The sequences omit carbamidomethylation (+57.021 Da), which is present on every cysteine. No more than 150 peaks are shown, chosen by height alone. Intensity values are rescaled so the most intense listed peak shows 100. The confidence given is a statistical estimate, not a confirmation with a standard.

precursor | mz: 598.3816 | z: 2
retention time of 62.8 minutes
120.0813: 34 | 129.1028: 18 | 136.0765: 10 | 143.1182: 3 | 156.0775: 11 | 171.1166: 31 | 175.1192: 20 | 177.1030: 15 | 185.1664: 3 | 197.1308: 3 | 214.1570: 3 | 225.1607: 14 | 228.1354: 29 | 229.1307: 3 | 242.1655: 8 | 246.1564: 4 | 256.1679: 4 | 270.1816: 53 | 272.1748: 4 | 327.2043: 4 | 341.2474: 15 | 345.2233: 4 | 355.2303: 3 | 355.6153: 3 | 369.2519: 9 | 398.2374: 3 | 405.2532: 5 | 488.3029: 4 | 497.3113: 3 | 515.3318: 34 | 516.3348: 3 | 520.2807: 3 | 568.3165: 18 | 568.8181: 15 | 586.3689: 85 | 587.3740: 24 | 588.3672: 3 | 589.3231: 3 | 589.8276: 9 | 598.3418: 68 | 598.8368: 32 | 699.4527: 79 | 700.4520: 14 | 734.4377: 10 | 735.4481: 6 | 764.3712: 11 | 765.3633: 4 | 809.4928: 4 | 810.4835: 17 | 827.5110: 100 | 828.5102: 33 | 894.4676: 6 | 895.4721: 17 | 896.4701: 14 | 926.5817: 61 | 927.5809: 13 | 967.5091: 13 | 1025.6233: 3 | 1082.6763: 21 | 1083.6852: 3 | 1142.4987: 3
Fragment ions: 143.1182 -> a2 | 175.1192 -> y1 | 228.1354 -> int(VQ) | 229.1307 -> y2-NH3 | 246.1564 -> y2 | 256.1679 -> int(GVV) | 270.1816 -> b3 | 327.2043 -> int(VVQ) | 345.2233 -> y3 | 369.2519 -> b4 | 497.3113 -> b5 | 515.3318 -> y5 | 516.3348 -> y5+i | 586.3689 -> y6 | 587.3740 -> y6+i | 699.4527 -> y7 | 700.4520 -> y7+i | 810.4835 -> y8-NH3 | 827.5110 -> y8 | 828.5102 -> y8+i | 926.5817 -> y9 | 927.5809 -> y9+i | 1082.6763 -> y11 | 1083.6852 -> y11+i
Interpretation: IGVVQIAGLVAR (secure, 99%)
Elemental formula: C54H98N16O14 | Calculated mass: 1194.7448 Da | Intensity explained: 59% | Cleavages seen: 9 of 11 | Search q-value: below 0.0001 | Measured neutral mass: 1194.749 Da

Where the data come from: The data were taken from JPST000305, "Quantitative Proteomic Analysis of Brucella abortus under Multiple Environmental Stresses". organism=Brucella abortus. Recorded for this sample: strain: 104-M; material: cells. Proteins were subjected to digestion with trypsin. The mass spectrometer used for acquisition was Q Exactive.